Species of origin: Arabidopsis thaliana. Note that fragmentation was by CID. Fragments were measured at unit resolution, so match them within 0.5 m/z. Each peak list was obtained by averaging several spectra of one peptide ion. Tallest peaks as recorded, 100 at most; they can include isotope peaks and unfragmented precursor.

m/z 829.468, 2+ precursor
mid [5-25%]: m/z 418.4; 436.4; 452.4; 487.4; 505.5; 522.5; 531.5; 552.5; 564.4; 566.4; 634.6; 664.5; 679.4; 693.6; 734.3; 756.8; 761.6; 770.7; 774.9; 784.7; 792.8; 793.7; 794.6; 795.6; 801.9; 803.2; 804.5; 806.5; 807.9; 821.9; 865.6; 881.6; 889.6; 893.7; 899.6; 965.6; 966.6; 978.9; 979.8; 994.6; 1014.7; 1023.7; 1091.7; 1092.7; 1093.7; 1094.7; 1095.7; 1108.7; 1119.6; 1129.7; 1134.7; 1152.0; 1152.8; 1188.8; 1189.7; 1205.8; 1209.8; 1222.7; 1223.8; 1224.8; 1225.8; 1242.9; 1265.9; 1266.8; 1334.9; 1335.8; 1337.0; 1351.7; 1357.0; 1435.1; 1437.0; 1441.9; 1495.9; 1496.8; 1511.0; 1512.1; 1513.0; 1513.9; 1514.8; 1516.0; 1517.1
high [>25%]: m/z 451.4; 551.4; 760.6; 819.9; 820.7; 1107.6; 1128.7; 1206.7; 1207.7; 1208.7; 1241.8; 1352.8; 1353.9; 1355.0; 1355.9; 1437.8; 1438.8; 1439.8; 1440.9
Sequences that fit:
- (itraq8)-MDLTAEELK(itraq8): confident
PTMs: an iTRAQ 8-plex tag on the N-terminus and an iTRAQ 8-plex tag on K9; Chemical formula: C58[13C]14H124N16[15N]2O23S; Monoisotopic mass: 1656.9218 Da; Bonds covered: 7 of 8; Order not fixed by the main ion series: A5-E6
Marked peaks: y1 +K(itraq8) = 451.4; y2 +L = 564.4; y3 +E = 693.6; y5 +AE = 893.7; y6 +T = 994.6; y7 +L = 1107.6; y8 +D = 1222.7; b1 +(itraq8)-M = 436.4; b2 +D = 551.4; b3 +L = 664.5; b6 +TAE = 965.6; b7 +E = 1094.7; b8-H2O = 1189.7; precursor-H2O(2+) = 820.7; y1 isotope = 452.4; b2 isotope = 552.5; b7 isotope = 1095.7; y7 isotope = 1108.7